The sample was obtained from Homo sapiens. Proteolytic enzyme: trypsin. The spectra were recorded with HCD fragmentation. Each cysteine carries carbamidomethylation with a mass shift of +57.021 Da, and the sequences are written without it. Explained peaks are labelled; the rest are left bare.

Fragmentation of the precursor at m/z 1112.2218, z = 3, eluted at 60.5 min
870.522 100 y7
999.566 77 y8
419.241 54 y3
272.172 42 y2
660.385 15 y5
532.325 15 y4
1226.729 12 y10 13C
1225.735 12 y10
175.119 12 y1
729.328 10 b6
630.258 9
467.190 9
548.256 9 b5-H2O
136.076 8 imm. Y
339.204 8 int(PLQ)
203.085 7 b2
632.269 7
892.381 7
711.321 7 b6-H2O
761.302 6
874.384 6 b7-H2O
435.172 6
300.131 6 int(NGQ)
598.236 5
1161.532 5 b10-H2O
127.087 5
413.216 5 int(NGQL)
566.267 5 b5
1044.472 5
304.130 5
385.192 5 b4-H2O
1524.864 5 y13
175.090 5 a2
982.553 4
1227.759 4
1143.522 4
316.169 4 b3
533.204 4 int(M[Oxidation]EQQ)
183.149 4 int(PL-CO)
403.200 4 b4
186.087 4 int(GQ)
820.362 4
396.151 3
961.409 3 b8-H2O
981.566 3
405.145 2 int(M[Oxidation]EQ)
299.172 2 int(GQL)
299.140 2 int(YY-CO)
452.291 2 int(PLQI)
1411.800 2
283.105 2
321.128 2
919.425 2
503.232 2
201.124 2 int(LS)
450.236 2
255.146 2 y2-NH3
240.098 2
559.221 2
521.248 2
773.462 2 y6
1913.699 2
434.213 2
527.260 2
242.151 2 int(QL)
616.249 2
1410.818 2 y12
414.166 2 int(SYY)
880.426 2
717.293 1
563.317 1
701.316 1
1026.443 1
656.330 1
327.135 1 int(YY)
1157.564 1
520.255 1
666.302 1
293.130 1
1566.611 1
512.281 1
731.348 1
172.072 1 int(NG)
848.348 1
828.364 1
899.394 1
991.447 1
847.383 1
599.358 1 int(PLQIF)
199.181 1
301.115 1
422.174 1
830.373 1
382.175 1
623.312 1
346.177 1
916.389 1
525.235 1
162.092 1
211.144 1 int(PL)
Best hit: AMLSYYYSTVM[Oxidation]EQQVNGQLIEPLQIFPR, very strong
PTMs: oxidation on M11; Theoretical neutral mass: 3333.6414 Da; Mass error: +0.7 ppm; Bond coverage: 16 of 27; Species: Homo sapiens; Precursor neutral mass: 3333.644 Da